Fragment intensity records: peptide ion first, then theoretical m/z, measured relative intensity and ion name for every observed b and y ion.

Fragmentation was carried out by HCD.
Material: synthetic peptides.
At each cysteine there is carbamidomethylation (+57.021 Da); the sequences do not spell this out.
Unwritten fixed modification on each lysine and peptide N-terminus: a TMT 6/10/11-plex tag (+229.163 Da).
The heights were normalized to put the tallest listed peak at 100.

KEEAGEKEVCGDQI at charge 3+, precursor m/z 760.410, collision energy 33
132.102 (20%) y1 / 260.160 (30%) y2 / 294.218 (20%) b1²⁺ / 358.739 (50%) b2²⁺ / 423.260 (100%) b3²⁺ /
458.779 (40%) b4²⁺ / 487.290 (40%) b5²⁺ / 551.811 (40%) b6²⁺ / 592.240 (30%) y5 / 730.440 (50%) b7²⁺ /
794.961 (90%) b8²⁺ / 844.495 (90%) b9²⁺ / 845.513 (20%) b3 / 924.511 (20%) b10²⁺ / 953.021 (20%) b11²⁺ /
1010.535 (90%) b12²⁺ / 1074.564 (30%) b13²⁺

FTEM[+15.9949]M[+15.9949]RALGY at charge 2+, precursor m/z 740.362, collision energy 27
182.081 (13%) y1 / 239.103 (22%) y2 / 352.187 (14%) y3 / 377.239 (72%) b1 / 478.286 (28%) b2 /
529.254 (40%) b6²⁺ / 564.773 (22%) b7²⁺ / 579.325 (71%) y5 / 607.329 (100%) b3 / 621.315 (40%) b8²⁺ /
649.825 (33%) b9²⁺ / 726.360 (18%) y6 / 754.364 (24%) b4 / 873.396 (24%) y7 / 901.400 (9%) b5 /
1103.486 (31%) y9

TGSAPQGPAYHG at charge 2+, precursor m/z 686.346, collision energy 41
213.098 (70%) y2 / 331.218 (5%) b1 / 376.162 (8%) y3 / 388.239 (6%) b2 / 447.199 (1%) y4 /
475.271 (36%) b3 / 544.251 (5%) y5 / 546.308 (100%) b4 / 601.273 (7%) y6 / 643.361 (6%) b5 /
771.420 (34%) b6 / 826.384 (6%) y8 / 828.441 (69%) b7 / 925.494 (4%) b8 / 996.531 (20%) b9 /
1159.594 (5%) b10

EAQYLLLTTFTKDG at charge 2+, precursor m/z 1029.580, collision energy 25
359.213 (17%) b1 / 430.250 (14%) b2 / 548.324 (8%) y3 / 558.308 (24%) b3 / 649.372 (13%) y4 /
721.372 (26%) b4 / 796.440 (13%) y5 / 834.456 (33%) b5 / 897.488 (19%) y6 / 934.550 (33%) b12²⁺ /
947.540 (39%) b6 / 992.064 (100%) b13²⁺ / 998.536 (49%) y7 / 1060.624 (39%) b7 / 1111.620 (32%) y8 /
1161.672 (14%) b8 / 1224.704 (22%) y9 / 1337.788 (17%) y10 / 1500.851 (10%) y11 / 1628.910 (6%) y12

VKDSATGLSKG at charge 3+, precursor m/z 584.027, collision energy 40
329.239 (12%) b1 / 343.752 (6%) b2²⁺ / 401.265 (100%) b3²⁺ / 433.297 (8%) y2 / 444.781 (17%) b4²⁺ /
480.300 (15%) b5²⁺ / 520.329 (38%) y3 / 530.824 (12%) b6²⁺ / 559.335 (27%) b7²⁺ / 615.877 (10%) b8²⁺ /
633.413 (6%) y4 / 659.393 (8%) b9²⁺ / 690.435 (24%) y5 / 711.422 (10%) y10²⁺ / 791.482 (20%) y6 /
801.523 (9%) b3 / 862.520 (6%) y7 / 949.552 (22%) y8 / 1064.578 (5%) y9 / 1117.662 (6%) b7 /
1230.746 (6%) b8

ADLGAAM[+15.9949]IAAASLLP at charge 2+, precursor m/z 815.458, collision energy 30
116.071 (10%) y1 / 229.155 (20%) y2 / 657.377 (15%) b5 / 728.414 (35%) b6 / 875.449 (100%) b7 /
988.534 (25%) b8 / 1059.571 (15%) b9 / 1130.608 (10%) b10 / 1201.645 (5%) b11 / 1288.677 (5%) b12

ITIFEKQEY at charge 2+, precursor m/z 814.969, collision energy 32
343.254 (83%) b1 / 444.302 (50%) b2 / 557.386 (50%) b3 / 595.881 (33%) b6²⁺ / 659.910 (50%) b7²⁺ /
704.454 (33%) b4 / 724.432 (100%) b8²⁺ / 796.440 (50%) y4 / 833.497 (33%) b5 / 925.483 (33%) y5 /
1072.551 (50%) y6 / 1185.635 (17%) y7 / 1286.683 (83%) y8

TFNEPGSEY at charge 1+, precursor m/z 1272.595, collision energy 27
331.218 (7%) b1 / 478.286 (10%) b2 / 552.230 (15%) y5 / 592.329 (18%) b3 / 681.273 (1%) y6 /
721.372 (100%) b4 / 818.425 (5%) b5 / 875.446 (6%) b6 / 962.478 (9%) b7 / 1091.521 (24%) b8

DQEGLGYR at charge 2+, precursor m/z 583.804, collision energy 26
175.119 (77%) y1 / 338.182 (6%) y2 / 345.197 (89%) b1 / 395.204 (9%) y3 / 473.256 (19%) b2 /
565.309 (98%) y5 / 602.298 (100%) b3 / 659.320 (23%) b4 / 694.352 (8%) y6 / 772.404 (59%) b5 /
822.410 (90%) y7 / 829.425 (74%) b6 / 992.489 (66%) b7